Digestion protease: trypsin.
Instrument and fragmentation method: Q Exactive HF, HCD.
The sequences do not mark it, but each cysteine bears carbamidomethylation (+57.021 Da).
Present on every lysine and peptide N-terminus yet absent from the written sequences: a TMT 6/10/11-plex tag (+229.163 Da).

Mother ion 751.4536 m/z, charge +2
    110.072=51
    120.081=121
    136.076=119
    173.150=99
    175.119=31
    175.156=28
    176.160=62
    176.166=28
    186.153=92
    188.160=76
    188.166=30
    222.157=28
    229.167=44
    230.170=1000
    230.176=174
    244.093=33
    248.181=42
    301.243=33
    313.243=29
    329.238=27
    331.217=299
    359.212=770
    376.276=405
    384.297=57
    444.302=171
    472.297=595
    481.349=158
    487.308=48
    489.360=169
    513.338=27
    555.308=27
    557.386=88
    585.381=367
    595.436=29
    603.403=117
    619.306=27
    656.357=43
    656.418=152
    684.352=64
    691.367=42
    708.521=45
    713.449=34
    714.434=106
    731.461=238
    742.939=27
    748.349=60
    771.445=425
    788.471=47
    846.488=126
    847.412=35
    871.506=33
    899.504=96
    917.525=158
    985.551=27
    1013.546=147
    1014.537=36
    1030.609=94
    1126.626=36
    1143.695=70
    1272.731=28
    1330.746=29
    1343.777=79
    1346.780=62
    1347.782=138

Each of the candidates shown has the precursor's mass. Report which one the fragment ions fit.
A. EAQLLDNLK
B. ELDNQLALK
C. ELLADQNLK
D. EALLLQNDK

Candidate C. The matched b and y ions number 8 for A, 8 for B, 16 for C and 6 for D.

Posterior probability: 0.99
Matched peaks:
230.170  intact tag
244.093  internal DQ
331.217  a1
359.212  b1
376.276  y1
444.302  a2
472.297  b2
489.360  y2
557.386  a3
585.381  b3
603.403  y3
656.418  b4
713.449  y4-H2O
714.434  y4-NH3
731.461  y4
742.939  precursor-NH3^2
771.445  b5
846.488  y5
871.506  a6
899.504  b6
917.525  y6
985.551  a7
1013.546  b7
1030.609  y7
1126.626  b8
1143.695  y8